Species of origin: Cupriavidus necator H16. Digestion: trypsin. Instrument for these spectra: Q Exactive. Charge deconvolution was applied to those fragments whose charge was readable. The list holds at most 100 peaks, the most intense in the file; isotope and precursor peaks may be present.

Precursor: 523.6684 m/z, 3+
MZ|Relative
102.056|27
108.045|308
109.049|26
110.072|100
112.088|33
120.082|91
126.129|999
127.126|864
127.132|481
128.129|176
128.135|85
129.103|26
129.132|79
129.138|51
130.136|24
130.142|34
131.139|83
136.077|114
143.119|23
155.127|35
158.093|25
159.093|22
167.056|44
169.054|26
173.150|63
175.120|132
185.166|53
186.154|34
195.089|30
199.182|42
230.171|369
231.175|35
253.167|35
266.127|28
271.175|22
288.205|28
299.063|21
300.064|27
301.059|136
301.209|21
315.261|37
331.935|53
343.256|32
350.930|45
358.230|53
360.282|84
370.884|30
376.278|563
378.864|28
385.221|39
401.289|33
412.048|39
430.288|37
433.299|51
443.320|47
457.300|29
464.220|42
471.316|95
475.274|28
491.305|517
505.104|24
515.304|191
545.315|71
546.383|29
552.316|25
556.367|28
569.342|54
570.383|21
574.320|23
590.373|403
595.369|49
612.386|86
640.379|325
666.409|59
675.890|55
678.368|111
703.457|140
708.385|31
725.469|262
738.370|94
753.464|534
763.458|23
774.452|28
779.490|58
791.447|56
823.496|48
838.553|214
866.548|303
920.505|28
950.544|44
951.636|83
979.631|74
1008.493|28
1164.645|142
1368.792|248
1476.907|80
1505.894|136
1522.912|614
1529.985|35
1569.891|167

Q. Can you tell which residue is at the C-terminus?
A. The residue is lysine (K).

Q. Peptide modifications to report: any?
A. Yes. Present: a TMT 6/10/11-plex tag on K12.

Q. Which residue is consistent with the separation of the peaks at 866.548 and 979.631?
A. The distance between the peaks is 113.083, which fits the residue mass of leucine or isoleucine (L/I), 113.084.

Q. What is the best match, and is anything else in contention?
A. IRDIAALLLVDK[+229.1629] - very high, 99%

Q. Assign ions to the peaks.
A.
376.28: y1
491.31: y2
590.37: y3
703.46: y4
385.22: b3
569.34: b5
640.38: b6
753.46: b7
866.55: b8
979.63: b9
253.17: b2-NH3
552.32: b5-NH3
612.39: a6
725.47: a7
838.55: a8
951.64: a9
112.09: imm(R-NH3)
230.17: tag ion
126.13: tag reporter
127.13: tag reporter
127.13: tag reporter
128.13: tag reporter
128.14: tag reporter
129.13: tag reporter
129.14: tag reporter
130.14: tag reporter
130.14: tag reporter
131.14: tag reporter
231.18: tag ion isotope

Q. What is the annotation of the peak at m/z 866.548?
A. Assignment for m/z 866.548: b8, i.e. the first 8 residues (IRDIAALL), charge 1+.

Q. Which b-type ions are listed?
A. b3, b5, b6, b7, b8 and b9.

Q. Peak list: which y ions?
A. y1, y2, y3 and y4.